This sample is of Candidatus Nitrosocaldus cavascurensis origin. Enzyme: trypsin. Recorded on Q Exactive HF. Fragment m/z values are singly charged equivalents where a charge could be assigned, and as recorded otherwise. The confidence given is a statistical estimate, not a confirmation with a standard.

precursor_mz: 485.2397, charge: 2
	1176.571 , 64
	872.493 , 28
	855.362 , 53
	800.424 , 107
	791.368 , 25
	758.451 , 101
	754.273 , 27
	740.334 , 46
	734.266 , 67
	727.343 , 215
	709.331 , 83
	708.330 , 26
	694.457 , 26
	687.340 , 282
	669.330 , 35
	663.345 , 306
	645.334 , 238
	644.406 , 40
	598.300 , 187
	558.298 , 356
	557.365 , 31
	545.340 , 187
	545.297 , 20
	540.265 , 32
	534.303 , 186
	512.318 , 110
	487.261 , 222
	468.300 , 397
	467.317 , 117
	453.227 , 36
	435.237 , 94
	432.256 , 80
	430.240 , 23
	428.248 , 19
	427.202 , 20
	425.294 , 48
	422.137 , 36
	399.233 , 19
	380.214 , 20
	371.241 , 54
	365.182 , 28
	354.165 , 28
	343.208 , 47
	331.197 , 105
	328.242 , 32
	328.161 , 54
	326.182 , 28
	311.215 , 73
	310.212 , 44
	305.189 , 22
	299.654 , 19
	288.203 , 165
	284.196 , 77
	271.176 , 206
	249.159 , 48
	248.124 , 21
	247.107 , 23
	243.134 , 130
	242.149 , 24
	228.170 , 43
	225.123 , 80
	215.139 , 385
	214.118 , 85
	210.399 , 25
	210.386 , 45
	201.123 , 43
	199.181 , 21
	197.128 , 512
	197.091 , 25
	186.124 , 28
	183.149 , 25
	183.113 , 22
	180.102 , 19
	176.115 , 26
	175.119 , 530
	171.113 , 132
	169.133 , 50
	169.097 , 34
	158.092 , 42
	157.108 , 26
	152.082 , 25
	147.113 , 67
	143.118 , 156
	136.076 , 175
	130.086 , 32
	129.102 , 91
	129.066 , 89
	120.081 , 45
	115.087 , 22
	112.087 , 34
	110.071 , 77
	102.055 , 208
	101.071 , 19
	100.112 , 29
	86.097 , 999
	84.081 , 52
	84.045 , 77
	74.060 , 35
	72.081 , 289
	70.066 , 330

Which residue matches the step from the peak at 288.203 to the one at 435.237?
The two peaks differ by 147.034; this matches methionine (M) with oxidation, residue mass 147.035.

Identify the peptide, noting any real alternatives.
EIEYM[+15.9949]LR 0.99

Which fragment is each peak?
84.045 immonium E-18
86.097 immonium L/I
102.055 a1
112.087 immonium R-17
136.076 immonium Y
157.108 y1-18
158.092 y1-17
175.119 y1
215.139 a2
225.123 b2-18
243.134 b2
271.176 y2-17
288.203 y2
299.654 y4^2
354.165 b3-18
371.241 y3-64
435.237 y3
534.303 y4-64
598.300 y4
663.345 y5-64
709.331 y5-18
727.343 y5